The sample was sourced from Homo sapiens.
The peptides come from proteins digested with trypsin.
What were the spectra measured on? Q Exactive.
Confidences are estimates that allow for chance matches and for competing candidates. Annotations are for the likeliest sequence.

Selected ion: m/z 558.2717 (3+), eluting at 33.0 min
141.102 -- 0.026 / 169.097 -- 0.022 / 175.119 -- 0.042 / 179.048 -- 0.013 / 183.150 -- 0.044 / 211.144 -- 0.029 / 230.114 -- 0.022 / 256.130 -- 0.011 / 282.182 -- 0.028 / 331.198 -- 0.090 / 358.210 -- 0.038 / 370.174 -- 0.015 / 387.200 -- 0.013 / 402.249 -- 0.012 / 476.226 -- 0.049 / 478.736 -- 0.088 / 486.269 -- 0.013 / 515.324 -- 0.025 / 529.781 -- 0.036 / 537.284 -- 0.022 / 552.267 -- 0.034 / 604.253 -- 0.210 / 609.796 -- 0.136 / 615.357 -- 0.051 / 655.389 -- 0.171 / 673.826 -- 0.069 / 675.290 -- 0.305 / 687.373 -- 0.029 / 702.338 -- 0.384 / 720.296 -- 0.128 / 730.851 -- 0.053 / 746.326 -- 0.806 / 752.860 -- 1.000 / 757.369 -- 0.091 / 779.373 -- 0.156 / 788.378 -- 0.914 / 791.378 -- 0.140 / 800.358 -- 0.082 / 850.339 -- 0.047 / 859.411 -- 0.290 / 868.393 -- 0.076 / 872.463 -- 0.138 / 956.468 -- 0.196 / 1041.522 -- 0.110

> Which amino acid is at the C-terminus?
Arginine (R).

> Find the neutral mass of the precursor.
First m/z − 1.00728, then × 3: 1671.793 Da.

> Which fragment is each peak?
175.12 → y1 +R
402.25 → y4 +GGL
655.39 → y7 +PGV
486.27 → y9^2+ +C[Carbamidomethyl]R
529.78 → y10^2+ +S
609.80 → y11^2+ +C[Carbamidomethyl]
673.83 → y12^2+ +Q
702.34 → y13^2+ +G
752.86 → y14^2+ +T
788.38 → y15^2+ +A
169.10 → b2 +PA
1041.52 → y10-NH3
779.37 → y15-H2O^2+
141.10 → a2
552.27 → precursor-H2O^3+
230.11 → internal ATG

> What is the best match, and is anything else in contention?
PATGQC[Carbamidomethyl]SC[Carbamidomethyl]RPGVGGLR
Assignment confidence: almost certain, 99%

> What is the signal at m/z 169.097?
The ion observed at m/z 169.097 is b2. It represents the first 2 residues (PA), charge 1+.

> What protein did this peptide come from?
Agrin (AGRN, O00468), residues 807 to 822.